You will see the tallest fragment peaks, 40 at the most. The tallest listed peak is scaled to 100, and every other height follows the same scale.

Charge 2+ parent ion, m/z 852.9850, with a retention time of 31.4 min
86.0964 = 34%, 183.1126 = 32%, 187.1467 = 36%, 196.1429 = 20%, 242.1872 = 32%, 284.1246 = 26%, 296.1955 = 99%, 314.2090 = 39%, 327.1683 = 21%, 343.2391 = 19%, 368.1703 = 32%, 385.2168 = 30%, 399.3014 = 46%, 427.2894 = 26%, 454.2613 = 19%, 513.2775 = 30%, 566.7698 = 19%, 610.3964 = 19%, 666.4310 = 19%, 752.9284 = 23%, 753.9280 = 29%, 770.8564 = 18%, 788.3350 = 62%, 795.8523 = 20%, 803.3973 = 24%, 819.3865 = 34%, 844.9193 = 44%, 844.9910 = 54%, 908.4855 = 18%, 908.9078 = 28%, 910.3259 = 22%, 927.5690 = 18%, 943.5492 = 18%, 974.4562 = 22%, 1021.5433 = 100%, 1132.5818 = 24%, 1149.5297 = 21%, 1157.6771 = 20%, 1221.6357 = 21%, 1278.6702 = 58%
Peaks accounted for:
mz,ion
86.0964,imm. L/I
183.1126,b2-18
296.1955,b3-18
314.2090,b3
385.2168,y3
427.2894,b4
513.2775,y4
752.9284,y13^2
1021.5433,y8
1278.6702,y11
Top candidate: VTLLGSIIFTFQHTK
Confidence in the match: probable, 90%
Precursor mass error: -3.3 ppm | Matched intensity: 37% | Backbone bonds with an ion: 6 of 14 | Protein match: Transmembrane protein 38B (TMEM38B, F7BD42) | Neutral mass: 1703.955 Da

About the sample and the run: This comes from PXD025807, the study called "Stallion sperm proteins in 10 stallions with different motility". Sample origin: Equus caballus. The proteins were cleaved with trypsin. Method used for fragmentation: CID.